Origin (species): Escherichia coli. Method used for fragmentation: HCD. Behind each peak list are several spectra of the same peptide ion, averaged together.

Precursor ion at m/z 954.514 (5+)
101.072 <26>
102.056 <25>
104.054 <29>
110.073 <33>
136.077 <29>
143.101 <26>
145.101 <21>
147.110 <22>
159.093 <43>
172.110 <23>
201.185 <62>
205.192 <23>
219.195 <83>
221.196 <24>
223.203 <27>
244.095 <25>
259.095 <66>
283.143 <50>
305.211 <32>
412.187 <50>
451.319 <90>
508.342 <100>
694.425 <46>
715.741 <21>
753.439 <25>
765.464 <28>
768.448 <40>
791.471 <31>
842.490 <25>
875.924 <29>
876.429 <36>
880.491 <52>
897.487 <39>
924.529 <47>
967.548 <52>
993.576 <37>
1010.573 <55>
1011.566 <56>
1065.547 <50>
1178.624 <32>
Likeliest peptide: (itraq8)-QIK(itraq8)PEQYNIVGEHLLATLDEMFSPGQEVLDAWGK(itraq8)
Estimated probability: 0.90
Modifications: an iTRAQ 8-plex tag on the N-terminus, an iTRAQ 8-plex tag on K3 and an iTRAQ 8-plex tag on K34; Calculated mass: 4767.5350 Da; Matched intensity: 51%; Bonds covered: 10 of 33; Organism: Escherichia coli; Residues whose order the peaks leave open: Q1-H13, L15-D19, M21-V28
Ions assigned:
y2 508.342
y1 451.319
y5 880.491
b20 3+ 967.548
internal PGQ 283.143
internal PGQE 412.187
b19 3+ 924.529
y3 694.425
imm W 159.093
y6 993.576
imm H 110.073
intact tag 305.211
imm M 104.054
imm Y 136.077
y4 765.464
imm Q 101.072
imm E 102.056
b14 3+ 753.439
b13 3+ 715.741